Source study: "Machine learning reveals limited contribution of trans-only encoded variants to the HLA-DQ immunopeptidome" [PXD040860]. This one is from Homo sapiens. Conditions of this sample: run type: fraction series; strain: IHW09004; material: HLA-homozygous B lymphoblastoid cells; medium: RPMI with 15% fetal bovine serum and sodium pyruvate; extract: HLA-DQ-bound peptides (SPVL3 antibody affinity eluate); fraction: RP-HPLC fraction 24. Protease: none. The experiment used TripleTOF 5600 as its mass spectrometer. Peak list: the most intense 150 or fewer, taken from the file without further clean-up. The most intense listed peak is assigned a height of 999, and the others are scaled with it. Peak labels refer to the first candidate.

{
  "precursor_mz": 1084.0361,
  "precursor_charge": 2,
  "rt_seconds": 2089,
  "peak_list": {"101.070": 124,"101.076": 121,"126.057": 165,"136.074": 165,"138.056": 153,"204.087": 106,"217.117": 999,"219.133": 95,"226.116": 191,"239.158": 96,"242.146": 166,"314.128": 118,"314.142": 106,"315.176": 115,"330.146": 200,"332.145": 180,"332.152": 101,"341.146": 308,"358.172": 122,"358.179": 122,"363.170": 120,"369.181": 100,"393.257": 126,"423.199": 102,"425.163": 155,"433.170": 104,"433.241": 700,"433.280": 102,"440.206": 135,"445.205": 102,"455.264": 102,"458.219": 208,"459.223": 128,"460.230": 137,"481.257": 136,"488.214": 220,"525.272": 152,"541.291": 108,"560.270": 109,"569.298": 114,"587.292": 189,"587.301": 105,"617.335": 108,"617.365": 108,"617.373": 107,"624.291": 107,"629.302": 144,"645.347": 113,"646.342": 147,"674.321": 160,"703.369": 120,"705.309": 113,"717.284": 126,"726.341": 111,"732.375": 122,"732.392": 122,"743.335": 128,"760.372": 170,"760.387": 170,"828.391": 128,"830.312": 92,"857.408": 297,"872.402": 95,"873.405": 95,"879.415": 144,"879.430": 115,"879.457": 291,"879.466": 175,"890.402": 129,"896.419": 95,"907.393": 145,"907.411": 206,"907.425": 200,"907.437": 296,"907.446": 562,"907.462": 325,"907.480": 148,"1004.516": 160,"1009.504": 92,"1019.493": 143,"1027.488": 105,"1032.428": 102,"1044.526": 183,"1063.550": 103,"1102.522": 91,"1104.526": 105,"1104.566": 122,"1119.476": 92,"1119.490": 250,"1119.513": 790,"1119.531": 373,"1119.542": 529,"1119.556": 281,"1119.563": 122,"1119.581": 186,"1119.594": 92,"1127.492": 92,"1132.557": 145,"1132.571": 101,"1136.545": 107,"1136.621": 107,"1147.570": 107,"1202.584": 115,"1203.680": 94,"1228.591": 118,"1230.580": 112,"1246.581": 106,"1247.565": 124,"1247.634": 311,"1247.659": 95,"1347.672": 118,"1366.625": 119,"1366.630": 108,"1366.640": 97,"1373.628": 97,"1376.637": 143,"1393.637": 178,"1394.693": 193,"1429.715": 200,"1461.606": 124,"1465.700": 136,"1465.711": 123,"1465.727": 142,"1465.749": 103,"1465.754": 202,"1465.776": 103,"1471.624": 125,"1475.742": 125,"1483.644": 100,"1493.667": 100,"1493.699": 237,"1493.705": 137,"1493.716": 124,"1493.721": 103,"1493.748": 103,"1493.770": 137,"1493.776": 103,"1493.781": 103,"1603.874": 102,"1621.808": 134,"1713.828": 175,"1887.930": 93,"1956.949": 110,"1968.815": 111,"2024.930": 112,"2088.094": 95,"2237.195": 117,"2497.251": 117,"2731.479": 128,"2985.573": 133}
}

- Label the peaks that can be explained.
  - y2, 217.117
- y3, 332.145
- y6, 674.321
- y15^2+, 896.419
- b5, 646.342
- b6, 760.372
- b7, 907.446
- b8, 1004.516
- b9, 1119.513
- b9^2+, 560.270
- b10, 1247.565
- b10^2+, 624.291
- b11, 1394.693
- b12, 1493.716
- b13, 1621.808
- y3-H2O, 314.128
- y16-NH3, 1887.930
- b3-H2O, 358.179
- b5-NH3, 629.302
- b6-NH3, 743.335
- b7-NH3, 890.402
- b9-NH3, 1102.522
- b10-NH3, 1230.580
- b11-H2O, 1376.637
- b12-H2O, 1475.742
- a6, 732.375
- a7, 879.457
- a11, 1366.640
- a12, 1465.727
- internal PDQ, 341.146
- internal QITD, 458.219
- internal FPDQ, 488.214
- immonium Q, 101.070
- internal QITD iso1, 459.223

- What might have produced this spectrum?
  1. FDLNRNFPDQFVQITDPT	99%

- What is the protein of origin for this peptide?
  Carboxypeptidase D (CPD, O75976), residues 631 to 648.